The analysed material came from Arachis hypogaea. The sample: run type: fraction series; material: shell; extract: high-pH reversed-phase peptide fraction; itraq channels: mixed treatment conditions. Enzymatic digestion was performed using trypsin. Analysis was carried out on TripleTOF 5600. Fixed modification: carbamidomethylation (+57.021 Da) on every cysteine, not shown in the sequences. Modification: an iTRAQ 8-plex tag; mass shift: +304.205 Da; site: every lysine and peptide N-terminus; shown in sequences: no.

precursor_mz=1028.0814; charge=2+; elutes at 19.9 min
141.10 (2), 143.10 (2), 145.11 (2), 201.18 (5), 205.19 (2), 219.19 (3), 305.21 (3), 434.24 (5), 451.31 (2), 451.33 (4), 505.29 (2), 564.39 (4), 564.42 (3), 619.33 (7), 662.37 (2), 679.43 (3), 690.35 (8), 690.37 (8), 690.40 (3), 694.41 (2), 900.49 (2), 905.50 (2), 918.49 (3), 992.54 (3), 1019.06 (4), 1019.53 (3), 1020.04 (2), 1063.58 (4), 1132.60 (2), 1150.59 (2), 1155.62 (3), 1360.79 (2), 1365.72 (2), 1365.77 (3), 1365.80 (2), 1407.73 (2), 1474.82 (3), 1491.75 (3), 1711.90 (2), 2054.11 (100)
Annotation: 451.33 y1 +K, 679.43 y3 +DL, 992.54 y6 +SPE, 1155.62 y7 +Y, 1365.77 y9 +PI, 505.29 b2 +EA, 619.33 b3 +N, 690.37 b4 +A, 1063.58 b7 +PIY, 1150.59 b8 +S, 1491.75 b11 +PED, 1132.60 b8-H2O, 1019.06 prec-H2O^2+, 305.21 cleaved tag
Sequence: EANAPIYSPEDLK, probability 99%
Error: +16.4 ppm
Explained intensity: 23%
Order not fixed by the main ion series: E1-A2, P5-I6, P9-E10